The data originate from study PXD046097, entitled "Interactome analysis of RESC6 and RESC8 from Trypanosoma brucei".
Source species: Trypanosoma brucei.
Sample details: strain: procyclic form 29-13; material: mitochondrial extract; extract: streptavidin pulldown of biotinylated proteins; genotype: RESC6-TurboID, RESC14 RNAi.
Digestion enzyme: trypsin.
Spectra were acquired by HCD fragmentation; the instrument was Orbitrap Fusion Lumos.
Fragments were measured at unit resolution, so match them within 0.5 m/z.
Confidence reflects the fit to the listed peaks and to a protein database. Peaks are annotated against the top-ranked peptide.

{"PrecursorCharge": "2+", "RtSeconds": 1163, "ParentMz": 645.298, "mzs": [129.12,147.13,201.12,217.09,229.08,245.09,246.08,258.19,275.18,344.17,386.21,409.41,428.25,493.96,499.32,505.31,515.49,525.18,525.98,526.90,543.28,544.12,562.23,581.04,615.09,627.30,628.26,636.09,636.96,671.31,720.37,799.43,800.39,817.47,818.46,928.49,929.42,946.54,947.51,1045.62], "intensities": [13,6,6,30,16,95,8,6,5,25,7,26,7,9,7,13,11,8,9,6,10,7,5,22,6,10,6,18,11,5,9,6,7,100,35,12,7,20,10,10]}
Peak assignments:
147.13	y1+
275.18	y2+
505.31	y4+
720.37	y6+
817.47	y7+
409.41	y7++
946.54	y8+
1045.62	y9+
245.09	b2+
344.17	b3+
129.12	y1-H2O+
258.19	y2-NH3+
386.21	y3-H2O+
799.43	y7-H2O+
800.39	y7-NH3+
928.49	y8-H2O+
217.09	a2+
636.09	parent-H2O++
818.46	y7+ iso1
947.51	y8+ iso1
Sequence: DEVEPSQTEQK
Confidence: 0.99
Elemental formula: C52H84N14O24 | Intensity explained: 72% | Backbone bonds with an ion: 7 of 10 | Measured neutral mass: 1288.581 Da